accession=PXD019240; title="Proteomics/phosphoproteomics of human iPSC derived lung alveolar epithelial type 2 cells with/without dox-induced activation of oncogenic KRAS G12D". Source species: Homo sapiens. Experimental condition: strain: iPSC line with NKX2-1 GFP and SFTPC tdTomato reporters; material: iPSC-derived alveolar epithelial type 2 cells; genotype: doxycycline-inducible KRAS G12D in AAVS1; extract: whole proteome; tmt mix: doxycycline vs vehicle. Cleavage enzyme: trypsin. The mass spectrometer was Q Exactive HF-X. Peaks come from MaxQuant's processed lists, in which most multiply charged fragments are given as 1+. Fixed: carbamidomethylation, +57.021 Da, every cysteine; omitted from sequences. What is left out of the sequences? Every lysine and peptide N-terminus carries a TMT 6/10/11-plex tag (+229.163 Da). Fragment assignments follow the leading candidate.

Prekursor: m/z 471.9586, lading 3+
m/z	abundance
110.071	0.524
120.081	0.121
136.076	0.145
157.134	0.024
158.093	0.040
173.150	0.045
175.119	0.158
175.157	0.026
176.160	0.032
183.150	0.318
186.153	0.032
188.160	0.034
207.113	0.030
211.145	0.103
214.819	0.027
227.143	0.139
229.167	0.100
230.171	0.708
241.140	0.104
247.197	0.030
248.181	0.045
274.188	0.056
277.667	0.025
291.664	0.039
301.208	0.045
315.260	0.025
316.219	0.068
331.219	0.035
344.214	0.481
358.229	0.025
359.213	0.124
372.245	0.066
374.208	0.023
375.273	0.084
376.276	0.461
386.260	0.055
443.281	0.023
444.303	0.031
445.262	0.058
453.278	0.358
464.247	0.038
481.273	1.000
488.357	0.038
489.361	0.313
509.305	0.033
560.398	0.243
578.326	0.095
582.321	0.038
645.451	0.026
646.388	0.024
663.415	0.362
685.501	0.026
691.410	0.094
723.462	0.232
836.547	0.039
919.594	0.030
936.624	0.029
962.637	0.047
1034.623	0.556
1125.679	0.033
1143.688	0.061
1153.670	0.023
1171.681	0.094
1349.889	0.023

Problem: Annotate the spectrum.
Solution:
376.276: y1+
489.361: y2+
560.398: y3+
723.462: y4+
836.547: y5+
344.214: b1+
481.273: b2+
241.140: b2++
578.326: b3+
691.410: b4+
464.247: b2-NH3+
316.219: a1+
453.278: a2+
663.415: a4+
183.150: int(PL-CO)
211.145: int(PL)
374.208: int(PLY)
110.071: immonium H
136.076: immonium Y
230.171: cleaved tag

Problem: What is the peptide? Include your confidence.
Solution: NHPLYALK
Posterior probability: 99%

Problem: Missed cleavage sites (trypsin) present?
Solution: No site was missed.

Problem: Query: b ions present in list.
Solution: b1, b2, b3 and b4.